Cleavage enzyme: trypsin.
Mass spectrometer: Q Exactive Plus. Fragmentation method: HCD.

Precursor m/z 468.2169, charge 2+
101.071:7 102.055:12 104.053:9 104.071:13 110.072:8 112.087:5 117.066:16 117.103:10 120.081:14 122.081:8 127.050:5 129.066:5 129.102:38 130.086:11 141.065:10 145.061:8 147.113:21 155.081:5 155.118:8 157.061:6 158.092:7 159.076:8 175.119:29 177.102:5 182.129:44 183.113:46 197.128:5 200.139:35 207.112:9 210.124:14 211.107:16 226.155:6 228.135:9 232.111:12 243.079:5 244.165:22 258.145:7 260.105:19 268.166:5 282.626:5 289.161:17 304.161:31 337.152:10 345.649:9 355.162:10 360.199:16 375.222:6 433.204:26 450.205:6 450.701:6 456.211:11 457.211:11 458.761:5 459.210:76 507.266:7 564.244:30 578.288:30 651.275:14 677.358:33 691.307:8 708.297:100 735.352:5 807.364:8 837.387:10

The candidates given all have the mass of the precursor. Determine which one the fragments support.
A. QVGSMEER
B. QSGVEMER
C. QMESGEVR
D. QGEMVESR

Pick A, QVGSMEER.

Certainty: 99%
Peaks accounted for: 708.297 y6; 459.210 p-H2O(2+); 200.139 a2; 304.161 y2; 564.244 y4; 175.119 y1; 433.204 y3; 211.107 b2-NH3; 117.066 int(GS-CO); 210.124 b2-H2O; 651.275 y5; 102.055 E immonium; 355.162 b4-NH3; 345.649 y6-H2O(2+); 228.135 b2; 104.053 M immonium; 807.364 y7; 145.061 int(GS); 158.092 y1-NH3; 101.071 a1; 127.050 int(GS-H2O); 112.087 R-NH3 immonium; 282.626 y4(2+)